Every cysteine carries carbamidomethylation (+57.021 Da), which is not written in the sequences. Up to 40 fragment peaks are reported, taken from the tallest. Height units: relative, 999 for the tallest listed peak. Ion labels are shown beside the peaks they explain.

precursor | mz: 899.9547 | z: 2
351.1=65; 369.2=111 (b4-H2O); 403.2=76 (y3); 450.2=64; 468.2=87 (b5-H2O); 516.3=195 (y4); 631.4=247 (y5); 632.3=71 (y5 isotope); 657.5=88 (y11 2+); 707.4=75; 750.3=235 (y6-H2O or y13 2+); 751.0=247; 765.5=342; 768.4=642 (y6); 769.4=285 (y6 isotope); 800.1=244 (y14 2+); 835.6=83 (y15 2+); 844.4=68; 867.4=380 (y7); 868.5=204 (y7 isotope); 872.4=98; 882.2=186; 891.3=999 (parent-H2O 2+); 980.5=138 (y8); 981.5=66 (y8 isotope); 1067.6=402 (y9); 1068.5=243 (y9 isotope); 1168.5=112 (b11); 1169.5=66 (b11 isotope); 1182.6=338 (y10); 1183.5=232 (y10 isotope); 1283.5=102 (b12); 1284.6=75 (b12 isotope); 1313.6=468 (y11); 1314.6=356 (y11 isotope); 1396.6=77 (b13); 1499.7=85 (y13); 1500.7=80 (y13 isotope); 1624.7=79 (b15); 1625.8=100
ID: EAVSVMDSLVHDILDR 99%
Chemical formula: C76H127N21O27S
Theoretical neutral mass: 1797.8931 Da
Precursor mass error: +1.0 ppm
Matched intensity: 85%
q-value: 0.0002
Precursor neutral mass: 1797.895 Da
Order not shown by the fragments: S4-V5, L14-D15

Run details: Acquisition details: instrument Orbitrap Fusion ETD, fragmentation CID. Fragment m/z values are accurate only to about 0.5. Origin: chemical peptide synthesis.